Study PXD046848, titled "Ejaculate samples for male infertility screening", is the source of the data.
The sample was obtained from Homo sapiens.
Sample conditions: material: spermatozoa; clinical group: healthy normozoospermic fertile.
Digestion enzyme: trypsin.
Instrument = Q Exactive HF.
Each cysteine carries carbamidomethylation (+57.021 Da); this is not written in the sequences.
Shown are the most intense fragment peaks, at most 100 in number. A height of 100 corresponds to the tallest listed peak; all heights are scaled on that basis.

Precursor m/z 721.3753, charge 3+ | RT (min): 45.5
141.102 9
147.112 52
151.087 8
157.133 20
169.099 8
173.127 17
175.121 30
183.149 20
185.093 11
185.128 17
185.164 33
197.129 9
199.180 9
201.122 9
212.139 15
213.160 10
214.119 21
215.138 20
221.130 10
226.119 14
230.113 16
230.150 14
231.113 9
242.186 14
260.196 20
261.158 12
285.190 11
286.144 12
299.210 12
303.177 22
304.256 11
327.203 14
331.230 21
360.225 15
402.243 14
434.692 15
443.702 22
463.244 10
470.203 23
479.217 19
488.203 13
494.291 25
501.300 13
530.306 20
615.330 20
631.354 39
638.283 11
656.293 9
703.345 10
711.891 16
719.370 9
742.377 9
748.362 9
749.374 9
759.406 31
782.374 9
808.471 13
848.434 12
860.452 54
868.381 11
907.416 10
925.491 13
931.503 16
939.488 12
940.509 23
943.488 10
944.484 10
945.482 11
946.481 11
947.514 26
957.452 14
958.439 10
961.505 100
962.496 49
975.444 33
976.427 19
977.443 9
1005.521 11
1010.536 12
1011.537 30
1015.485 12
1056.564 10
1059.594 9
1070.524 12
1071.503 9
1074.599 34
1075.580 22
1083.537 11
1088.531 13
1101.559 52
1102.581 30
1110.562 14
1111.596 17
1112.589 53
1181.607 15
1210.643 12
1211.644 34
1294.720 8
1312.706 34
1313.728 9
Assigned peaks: 175.12 (y1), 303.18 (y2), 402.24 (y3), 443.70 (b8-18^2), 479.22 (b9-18^2), 488.20 (b4), 530.31 (y4), 631.35 (y5), 638.28 (b6-18), 656.29 (b6), 742.38 (y6-17), 759.41 (y6), 860.45 (y7), 943.49 (y8-18), 944.48 (y8-17), 945.48 (y8-17+i), 946.48 (y8-17+2i), 961.51 (y8), 975.44 (b9), 1056.56 (y9-18), 1070.52 (b10-18), 1071.50 (b10-17), 1074.60 (y9), 1088.53 (b10)
Assignment: EDKDPAFTALLTTQTQVQR
Confidence: very strong
Molecular formula: C93H152N26O33
Monoisotopic mass: 2161.1015 Da
Precursor error: +1.2 ppm
Backbone bonds with an ion: 12 of 18
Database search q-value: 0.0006
Measured neutral mass: 2161.104 Da